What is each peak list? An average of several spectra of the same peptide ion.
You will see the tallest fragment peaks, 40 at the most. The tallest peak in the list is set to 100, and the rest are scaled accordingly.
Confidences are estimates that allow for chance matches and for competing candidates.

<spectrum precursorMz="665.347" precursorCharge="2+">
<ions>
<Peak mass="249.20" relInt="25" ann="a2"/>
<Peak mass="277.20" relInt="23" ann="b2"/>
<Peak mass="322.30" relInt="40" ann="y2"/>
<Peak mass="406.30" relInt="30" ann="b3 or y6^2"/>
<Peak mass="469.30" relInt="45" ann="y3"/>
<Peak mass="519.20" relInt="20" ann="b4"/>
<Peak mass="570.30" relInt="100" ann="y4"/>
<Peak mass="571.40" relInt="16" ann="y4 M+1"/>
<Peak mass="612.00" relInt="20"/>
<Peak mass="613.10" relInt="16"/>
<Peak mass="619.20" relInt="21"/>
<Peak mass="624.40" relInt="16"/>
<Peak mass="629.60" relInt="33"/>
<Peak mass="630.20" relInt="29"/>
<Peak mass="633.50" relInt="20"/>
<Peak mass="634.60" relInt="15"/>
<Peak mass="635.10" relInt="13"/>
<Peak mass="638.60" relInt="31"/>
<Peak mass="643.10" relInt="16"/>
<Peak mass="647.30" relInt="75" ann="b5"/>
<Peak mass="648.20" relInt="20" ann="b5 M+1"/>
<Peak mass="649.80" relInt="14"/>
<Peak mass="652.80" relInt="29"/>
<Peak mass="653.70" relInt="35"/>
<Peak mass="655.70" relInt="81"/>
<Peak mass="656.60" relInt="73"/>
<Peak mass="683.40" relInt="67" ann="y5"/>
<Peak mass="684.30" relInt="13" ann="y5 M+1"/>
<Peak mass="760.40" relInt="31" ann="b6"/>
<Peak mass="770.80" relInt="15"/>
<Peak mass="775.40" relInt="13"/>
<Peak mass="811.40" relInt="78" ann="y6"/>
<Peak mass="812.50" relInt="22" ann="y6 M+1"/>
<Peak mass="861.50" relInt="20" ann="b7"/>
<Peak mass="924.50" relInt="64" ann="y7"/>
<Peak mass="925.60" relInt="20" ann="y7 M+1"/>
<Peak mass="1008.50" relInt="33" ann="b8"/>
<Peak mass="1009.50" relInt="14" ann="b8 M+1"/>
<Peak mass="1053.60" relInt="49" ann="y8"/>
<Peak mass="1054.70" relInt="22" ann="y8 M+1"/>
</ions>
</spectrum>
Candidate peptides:
1. YLELQLTM(+15.99)FR (secure, 99%)
Molecular formula: C61H96N14O17S
Monoisotopic mass: 1328.6799 Da
Matched intensity: 63%
Cleavages seen: 7 of 9
Species: Schizosaccharomyces pombe

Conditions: The origin of the sample is Schizosaccharomyces pombe. Fragmentation was done with CID. Low-resolution MS/MS; allow 0.5 m/z on fragment masses.